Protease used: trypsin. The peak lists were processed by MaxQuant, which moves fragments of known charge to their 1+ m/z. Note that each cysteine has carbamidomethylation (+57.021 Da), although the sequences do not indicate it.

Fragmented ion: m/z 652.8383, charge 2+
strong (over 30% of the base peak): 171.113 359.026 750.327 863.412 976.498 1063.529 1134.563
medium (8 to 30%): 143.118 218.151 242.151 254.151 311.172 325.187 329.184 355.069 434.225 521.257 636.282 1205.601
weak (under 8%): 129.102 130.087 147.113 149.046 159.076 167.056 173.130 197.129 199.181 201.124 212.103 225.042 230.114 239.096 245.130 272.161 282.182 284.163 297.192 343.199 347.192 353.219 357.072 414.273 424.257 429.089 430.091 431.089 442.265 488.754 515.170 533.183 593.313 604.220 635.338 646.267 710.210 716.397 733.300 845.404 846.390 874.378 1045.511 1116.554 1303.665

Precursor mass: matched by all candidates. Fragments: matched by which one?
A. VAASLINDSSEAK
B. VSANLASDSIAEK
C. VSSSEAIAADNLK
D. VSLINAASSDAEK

Candidate A. Number of matched b and y ions: 17 for A, 4 for B, 2 for C and 4 for D.

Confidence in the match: 0.99
Marked peaks:
- 147.113: y1+
- 218.151: y2+
- 347.192: y3+
- 434.225: y4+
- 521.257: y5+
- 636.282: y6+
- 750.327: y7+
- 863.412: y8+
- 976.498: y9+
- 488.754: y9++
- 1063.529: y10+
- 1134.563: y11+
- 1205.601: y12+
- 171.113: b2+
- 242.151: b3+
- 329.184: b4+
- 442.265: b5+
- 129.102: y1-H2O+
- 130.087: y1-NH3+
- 201.124: y2-NH3+
- 733.300: y7-NH3+
- 845.404: y8-H2O+
- 846.390: y8-NH3+
- 1045.511: y10-H2O+
- 1116.554: y11-H2O+
- 311.172: b4-H2O+
- 424.257: b5-H2O+
- 143.118: a2+
- 414.273: a5+
- 159.076: AS internal
- 212.103: AAS-H2O internal
- 230.114: AAS internal
- 254.151: ASL-H2O internal
- 272.161: ASL internal
- 343.199: AASL internal